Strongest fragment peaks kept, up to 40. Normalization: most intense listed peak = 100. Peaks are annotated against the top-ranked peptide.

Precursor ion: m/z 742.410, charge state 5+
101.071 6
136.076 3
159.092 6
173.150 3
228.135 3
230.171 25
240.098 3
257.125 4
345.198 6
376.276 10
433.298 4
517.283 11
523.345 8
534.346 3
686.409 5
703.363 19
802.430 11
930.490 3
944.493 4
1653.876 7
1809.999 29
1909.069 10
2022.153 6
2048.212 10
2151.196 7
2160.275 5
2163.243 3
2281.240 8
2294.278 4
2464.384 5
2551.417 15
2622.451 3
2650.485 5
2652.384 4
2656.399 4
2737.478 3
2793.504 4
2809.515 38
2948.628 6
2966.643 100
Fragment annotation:
376.276	y1+ +K[TMT6plex]
433.298	y2+ +G
534.346	y3+ +T
2048.212	y15+
2163.243	y16+ +D
2294.278	y17+ +M
2464.384	y19+ +GL
2551.417	y20+ +S
2650.485	y21+ +V
517.283	b3+ +[TMT6plex]-ASE
703.363	b4+ +W
802.430	b5+ +V
930.490	b6+ +Q
101.071	imm(Q)
159.092	imm(W)
230.171	whole tag
What it could be:
1. [TMT6plex]-ASEWVQQVSGLMDGK[TMT6plex]GGGK[TMT6plex]DVSAQATGK[TMT6plex] [highly likely]
PTMs: a TMT 6/10/11-plex tag on the N-terminus, a TMT 6/10/11-plex tag on K15, a TMT 6/10/11-plex tag on K19 and a TMT 6/10/11-plex tag on K28 | Elemental formula: C149[13C]16H271N39[15N]4O50S | Calculated mass: 3707.0124 Da | Explained intensity: 34% | Bonds covered: 13 of 27 | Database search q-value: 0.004 | Species: Homo sapiens | Neutral mass: 3707.014 Da | Order not shown by the fragments: A1-E3, G10-L11, G14-A25

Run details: Origin (species): Homo sapiens. Conditions of this sample: strain: iPSC line with NKX2-1 GFP and SFTPC tdTomato reporters; material: iPSC-derived alveolar epithelial type 2 cells; genotype: doxycycline-inducible KRAS G12D in AAVS1; extract: whole proteome; tmt mix: doxycycline vs vehicle. The proteins had been digested by trypsin. MS used: Q Exactive HF-X. Note that fragments of known charge are reported as if singly charged.